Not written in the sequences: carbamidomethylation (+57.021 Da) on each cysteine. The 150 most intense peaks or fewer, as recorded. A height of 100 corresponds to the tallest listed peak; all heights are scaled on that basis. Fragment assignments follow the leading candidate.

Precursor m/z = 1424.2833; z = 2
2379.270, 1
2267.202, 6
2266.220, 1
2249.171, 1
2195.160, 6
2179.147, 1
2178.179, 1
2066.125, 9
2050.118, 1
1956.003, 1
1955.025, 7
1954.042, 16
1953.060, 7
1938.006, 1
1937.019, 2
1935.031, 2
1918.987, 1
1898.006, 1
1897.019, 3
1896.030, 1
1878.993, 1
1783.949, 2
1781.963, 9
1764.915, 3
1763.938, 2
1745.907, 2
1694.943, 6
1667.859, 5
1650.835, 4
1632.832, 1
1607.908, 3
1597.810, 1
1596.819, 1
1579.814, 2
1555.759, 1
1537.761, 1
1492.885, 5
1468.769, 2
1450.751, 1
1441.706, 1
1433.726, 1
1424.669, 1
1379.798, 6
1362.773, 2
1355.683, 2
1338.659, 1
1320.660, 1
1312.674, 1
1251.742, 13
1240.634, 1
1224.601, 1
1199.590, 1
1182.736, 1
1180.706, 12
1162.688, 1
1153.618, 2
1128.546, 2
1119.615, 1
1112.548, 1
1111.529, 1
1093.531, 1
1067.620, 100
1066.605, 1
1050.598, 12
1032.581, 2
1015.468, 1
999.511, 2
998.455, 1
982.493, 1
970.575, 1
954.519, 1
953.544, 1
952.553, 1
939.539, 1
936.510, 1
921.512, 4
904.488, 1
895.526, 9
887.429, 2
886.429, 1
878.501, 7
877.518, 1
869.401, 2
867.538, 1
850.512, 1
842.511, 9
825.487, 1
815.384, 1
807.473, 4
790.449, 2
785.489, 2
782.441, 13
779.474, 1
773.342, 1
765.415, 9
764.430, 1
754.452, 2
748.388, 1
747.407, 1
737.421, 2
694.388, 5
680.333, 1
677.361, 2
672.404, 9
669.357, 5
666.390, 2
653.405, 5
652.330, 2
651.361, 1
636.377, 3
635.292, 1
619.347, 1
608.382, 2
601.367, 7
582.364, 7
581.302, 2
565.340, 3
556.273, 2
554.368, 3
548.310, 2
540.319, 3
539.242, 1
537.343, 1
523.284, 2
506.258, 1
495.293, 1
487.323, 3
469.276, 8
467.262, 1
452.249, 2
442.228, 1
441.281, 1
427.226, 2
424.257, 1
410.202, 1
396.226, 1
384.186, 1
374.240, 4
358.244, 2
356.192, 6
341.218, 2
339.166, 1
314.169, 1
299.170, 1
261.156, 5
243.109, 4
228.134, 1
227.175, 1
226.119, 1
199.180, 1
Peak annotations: 261.156 is y2 +NK, 374.240 is y3 +L, 487.323 is y4 +L, 601.367 is y5 +N, 672.404 is y6 +A, 785.489 is y7 +L, 842.511 is y8 +G, 970.575 is y9 +Q, 1067.620 is y10 +P, 1180.706 is y11 +L, 1251.742 is y12 +A, 1379.798 is y13 +Q, 1492.885 is y14 +L, 1607.908 is y15 +D, 1694.943 is y16 +S, 1781.963 is y17 +S, 1896.030 is y18 +N, 2066.125 is y20 +IG, 2195.160 is y21 +E, 2266.220 is y22 +A, 2379.270 is y23 +L, 227.175 is b2 +LL, 341.218 is b3 +N, 469.276 is b4 +Q, 582.364 is b5 +L, 782.441 is b7 +AE, 895.526 is b8 +I, 952.553 is b9 +G, 1153.618 is b11 +NS, 1355.683 is b13 +SD, 1468.769 is b14 +L, 1596.819 is b15 +Q, 1667.859 is b16 +A, 825.487 is y8-17, 953.544 is y9-17, 1050.598 is y10-17, 1362.773 is y13-17, 1878.993 is y18-17, 1935.031 is y19-18, 2249.171 is y22-17, 452.249 is b4-17, 565.340 is b5-17, 636.377 is b6-17, 764.430 is b7-18, 765.415 is b7-17, 877.518 is b8-18, 878.501 is b8-17, 1338.659 is b13-17, 1450.751 is b14-18, 1650.835 is b16-17, 199.180 is a2, 441.281 is a4, 554.368 is a5, 226.119 is PQ internal, 228.134 is LN internal, 243.109 is NQ internal, 299.170 is QGL internal, 314.169 is LAE internal, 356.192 is LNQ internal, 396.226 is LPQG internal, 442.228 is QLAE internal, 467.262 is PQGLA internal, 581.302 is PQGLAN internal
Proposed peptide: LLNQLAEIGNSSDLQALPQGLANLLNK
Probability: 0.99
Chemical formula: C124H211N35O41
Explained intensity: 68%
Cleavages seen: 24 of 26
Residues the ladder does not order: N26-K27

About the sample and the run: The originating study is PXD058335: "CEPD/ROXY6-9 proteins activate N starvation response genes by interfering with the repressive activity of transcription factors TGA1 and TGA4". The sample comes from Arabidopsis thaliana. Sample details: strain: Col-0; material: root; treatment: biotin 150 µM, 1 h; extract: streptavidin pull-down of biotinylated proteins. The protease here was trypsin. Mass spectrometer: Q Exactive HF. Fragments with a clear isotope pattern were recalculated as singly charged ions.